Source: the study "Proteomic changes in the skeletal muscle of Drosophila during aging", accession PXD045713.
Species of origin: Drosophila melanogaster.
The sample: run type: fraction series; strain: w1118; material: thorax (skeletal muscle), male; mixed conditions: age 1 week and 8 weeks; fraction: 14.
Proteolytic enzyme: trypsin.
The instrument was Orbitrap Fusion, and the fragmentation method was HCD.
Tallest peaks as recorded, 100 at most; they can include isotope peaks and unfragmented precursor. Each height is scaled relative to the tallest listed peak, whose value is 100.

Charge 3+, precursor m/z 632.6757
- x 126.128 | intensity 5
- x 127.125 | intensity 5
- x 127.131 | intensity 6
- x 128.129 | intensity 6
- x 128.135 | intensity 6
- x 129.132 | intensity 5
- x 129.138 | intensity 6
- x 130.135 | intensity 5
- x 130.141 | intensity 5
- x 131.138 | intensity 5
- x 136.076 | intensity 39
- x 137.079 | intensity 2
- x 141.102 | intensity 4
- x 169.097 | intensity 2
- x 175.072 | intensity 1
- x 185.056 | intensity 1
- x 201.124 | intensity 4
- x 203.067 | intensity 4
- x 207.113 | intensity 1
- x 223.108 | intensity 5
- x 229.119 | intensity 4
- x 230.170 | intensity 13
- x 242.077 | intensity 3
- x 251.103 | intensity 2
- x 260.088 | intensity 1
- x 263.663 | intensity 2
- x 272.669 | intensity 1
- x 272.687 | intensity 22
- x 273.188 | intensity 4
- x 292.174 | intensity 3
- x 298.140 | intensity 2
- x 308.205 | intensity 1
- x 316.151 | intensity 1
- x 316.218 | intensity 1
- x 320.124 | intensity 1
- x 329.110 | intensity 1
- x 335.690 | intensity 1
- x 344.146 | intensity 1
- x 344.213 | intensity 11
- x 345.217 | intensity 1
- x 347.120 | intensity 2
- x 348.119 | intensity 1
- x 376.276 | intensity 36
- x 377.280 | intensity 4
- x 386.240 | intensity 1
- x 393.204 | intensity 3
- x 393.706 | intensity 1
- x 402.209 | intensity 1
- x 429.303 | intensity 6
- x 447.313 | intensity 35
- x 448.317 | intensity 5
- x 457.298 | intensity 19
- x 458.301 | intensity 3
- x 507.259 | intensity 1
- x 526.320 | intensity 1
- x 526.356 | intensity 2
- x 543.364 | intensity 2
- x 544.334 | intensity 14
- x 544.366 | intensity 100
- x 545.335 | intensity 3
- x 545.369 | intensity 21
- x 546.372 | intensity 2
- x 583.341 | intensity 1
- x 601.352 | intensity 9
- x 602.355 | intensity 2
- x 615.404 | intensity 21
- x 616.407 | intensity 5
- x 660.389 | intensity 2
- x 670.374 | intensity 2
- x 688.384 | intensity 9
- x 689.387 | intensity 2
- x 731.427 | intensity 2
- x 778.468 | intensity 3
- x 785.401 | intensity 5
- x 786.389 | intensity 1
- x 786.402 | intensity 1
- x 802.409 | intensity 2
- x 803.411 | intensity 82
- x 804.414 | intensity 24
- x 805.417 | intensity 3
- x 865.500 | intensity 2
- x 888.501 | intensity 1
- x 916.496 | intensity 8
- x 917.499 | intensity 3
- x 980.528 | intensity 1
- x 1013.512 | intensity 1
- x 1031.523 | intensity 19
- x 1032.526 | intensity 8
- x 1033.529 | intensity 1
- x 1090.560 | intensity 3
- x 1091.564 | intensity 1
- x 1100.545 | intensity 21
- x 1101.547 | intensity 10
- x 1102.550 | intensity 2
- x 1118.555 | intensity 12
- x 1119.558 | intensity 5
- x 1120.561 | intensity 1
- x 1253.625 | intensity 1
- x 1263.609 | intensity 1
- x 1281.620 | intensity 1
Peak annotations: 126.128 reporter | 127.125 reporter | 127.131 reporter | 128.129 reporter | 128.135 reporter | 129.132 reporter | 129.138 reporter | 130.135 reporter | 130.141 reporter | 131.138 reporter | 136.076 imm(Y) | 137.079 imm(Y) M+1 | 141.102 AP-CO internal | 169.097 AP internal | 175.072 SD-CO internal | 185.056 SD-H2O internal | 201.124 IS internal | 203.067 SD internal | 223.108 SY-CO internal | 229.119 DI internal | 230.170 whole tag | 242.077 GSD-H2O internal | 251.103 SY internal | 260.088 GSD internal | 272.687 y3++ | 273.188 y3++ M+1 | 298.140 SDI-H2O internal | 308.205 y4++ | 316.151 SDI internal | 316.218 a1 | 344.146 DID internal | 344.213 b1 | 345.217 b1 M+1 | 347.120 SGSD internal | 376.276 y1 | 377.280 y1 M+1 | 429.303 a2 | 447.313 y2 | 448.317 y2 M+1 | 457.298 b2 | 458.301 b2 M+1 | 526.320 b3-H2O | 526.356 y3-H2O | 544.334 b3 | 544.366 y3 | 545.335 b3 M+1 | 545.369 y3 M+1 | 546.372 y3 M+2 | 583.341 b4-H2O | 601.352 b4 | 602.355 b4 M+1 | 615.404 y4 | 616.407 y4 M+1 | 660.389 a5 | 670.374 b5-H2O | 688.384 b5 | 689.387 b5 M+1 | 778.468 y5 | 785.401 b6-H2O | 786.389 b6-NH3 | 786.402 b6-H2O M+1 | 803.411 b6 | 804.414 b6 M+1 | 805.417 b6 M+2 | 865.500 y6 | 888.501 a7 | 916.496 b7 | 917.499 b7 M+1 | 980.528 y7 | 1013.512 b8-H2O | 1031.523 b8 | 1032.526 b8 M+1 | 1033.529 b8 M+2 | 1090.560 a9 | 1091.564 a9 M+1 | 1100.545 b9-H2O | 1101.547 b9-H2O M+1 | 1102.550 b9-H2O M+2 | 1118.555 b9 | 1119.558 b9 M+1 | 1120.561 b9 M+2 | 1253.625 a10 | 1263.609 b10-H2O | 1281.620 b10
Candidates, best first:
  (tmt)-NISGSDIDSYAPAK(tmt) | very strong
Modified residues: a TMT 6/10/11-plex tag on the N-terminus and a TMT 6/10/11-plex tag on K14 | Molecular formula: C77[13C]8H136N18[15N]2O28 | Monoisotopic mass: 1895.0042 Da | Precursor error: +0.6 ppm | Intensity explained: 96% | Residues the ladder does not order: none